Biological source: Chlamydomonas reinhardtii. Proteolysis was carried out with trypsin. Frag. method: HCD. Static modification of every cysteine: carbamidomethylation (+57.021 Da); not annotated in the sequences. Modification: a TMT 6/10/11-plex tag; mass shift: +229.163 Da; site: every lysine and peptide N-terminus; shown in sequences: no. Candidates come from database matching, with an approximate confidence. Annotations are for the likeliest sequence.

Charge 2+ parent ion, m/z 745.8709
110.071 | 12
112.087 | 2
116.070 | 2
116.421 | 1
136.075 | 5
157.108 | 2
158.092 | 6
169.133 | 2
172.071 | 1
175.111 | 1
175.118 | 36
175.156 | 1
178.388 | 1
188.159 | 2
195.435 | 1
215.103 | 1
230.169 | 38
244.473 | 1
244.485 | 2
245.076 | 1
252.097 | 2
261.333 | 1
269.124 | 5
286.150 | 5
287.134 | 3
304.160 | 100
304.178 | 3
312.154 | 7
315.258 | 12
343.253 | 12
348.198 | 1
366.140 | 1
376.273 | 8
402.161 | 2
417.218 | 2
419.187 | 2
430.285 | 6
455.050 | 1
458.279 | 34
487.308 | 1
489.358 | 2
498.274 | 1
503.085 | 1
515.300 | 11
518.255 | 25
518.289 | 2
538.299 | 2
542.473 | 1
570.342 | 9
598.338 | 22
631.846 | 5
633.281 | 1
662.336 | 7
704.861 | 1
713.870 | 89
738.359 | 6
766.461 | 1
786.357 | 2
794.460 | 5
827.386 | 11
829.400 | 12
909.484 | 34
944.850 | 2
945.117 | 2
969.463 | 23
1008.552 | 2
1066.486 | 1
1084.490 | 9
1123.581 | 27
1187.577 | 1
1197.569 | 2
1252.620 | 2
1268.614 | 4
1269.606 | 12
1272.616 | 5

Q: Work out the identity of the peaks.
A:
175.118,y1 +R
304.160,y2 +E
419.187,y3 +D
518.255,y4 +V
633.281,y5 +D
829.400,y7 +PV
343.253,b1 +L
458.279,b2 +D
515.300,b3 +G
662.336,b4 +M[+15.9949]
1187.577,b9
157.108,y1-H2O
158.092,y1-NH3
286.150,y2-H2O
287.134,y2-NH3
402.161,y3-NH3
969.463,y9-CH4SO
1084.490,y10-CH4SO
598.338,b4-CH4SO
794.460,b6-CH4SO
909.484,b7-CH4SO
1008.552,b8-CH4SO
1123.581,b9-CH4SO
1252.620,b10-CH4SO
315.258,a1
430.285,a2
487.308,a3
713.870,precursor-CH4SO 2+
215.103,int(VD)
245.076,int(DE)
312.154,int(PVD)
112.087,immonium R-NH3
230.169,intact tag

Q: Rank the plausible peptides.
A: {"LDGM[+15.9949]PVDVDER": 0.99}